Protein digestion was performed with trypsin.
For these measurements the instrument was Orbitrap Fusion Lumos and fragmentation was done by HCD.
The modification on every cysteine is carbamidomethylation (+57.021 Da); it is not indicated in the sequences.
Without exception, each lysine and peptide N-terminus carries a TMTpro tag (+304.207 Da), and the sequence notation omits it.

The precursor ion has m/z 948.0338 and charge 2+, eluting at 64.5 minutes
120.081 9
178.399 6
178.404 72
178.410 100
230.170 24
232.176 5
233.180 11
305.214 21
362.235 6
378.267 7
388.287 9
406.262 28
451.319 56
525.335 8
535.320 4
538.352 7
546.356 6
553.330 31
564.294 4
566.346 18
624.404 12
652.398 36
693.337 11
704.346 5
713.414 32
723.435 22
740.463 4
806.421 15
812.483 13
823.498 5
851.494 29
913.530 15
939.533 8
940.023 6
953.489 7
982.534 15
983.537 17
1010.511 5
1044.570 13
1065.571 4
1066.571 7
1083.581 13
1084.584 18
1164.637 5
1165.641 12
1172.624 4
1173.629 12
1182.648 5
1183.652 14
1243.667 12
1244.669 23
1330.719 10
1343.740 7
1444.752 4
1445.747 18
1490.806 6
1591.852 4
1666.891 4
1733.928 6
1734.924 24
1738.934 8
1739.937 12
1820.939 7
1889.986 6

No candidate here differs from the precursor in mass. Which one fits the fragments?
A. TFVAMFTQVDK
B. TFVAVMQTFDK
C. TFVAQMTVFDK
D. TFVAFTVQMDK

It is C, TFVAQMTVFDK. Ion types: b and y; matched: 9 for A, 11 for B, 17 for C and 9 for D.

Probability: 99%
Assigned peaks: 120.08 [immonium F] | 305.21 [intact tag] | 378.27 [a(1)] | 406.26 [b(1)] | 451.32 [y(1)] | 525.34 [a(2)] | 535.32 [b(2)-H2O] | 553.33 [b(2)] | 566.35 [y(2)] | 624.40 [a(3)] | 652.40 [b(3)] | 713.41 [y(3)] | 723.44 [b(4)] | 812.48 [y(4)] | 823.50 [a(5)] | 851.49 [b(5)] | 913.53 [y(5)] | 982.53 [b(6)] | 983.54 [b(6) M+1] | 1044.57 [y(6)] | 1065.57 [b(7)-H2O] | 1083.58 [b(7)] | 1164.64 [b(8)-H2O] | 1172.62 [y(7)] | 1182.65 [b(8)] | 1243.67 [y(8)] | 1444.75 [b(10)]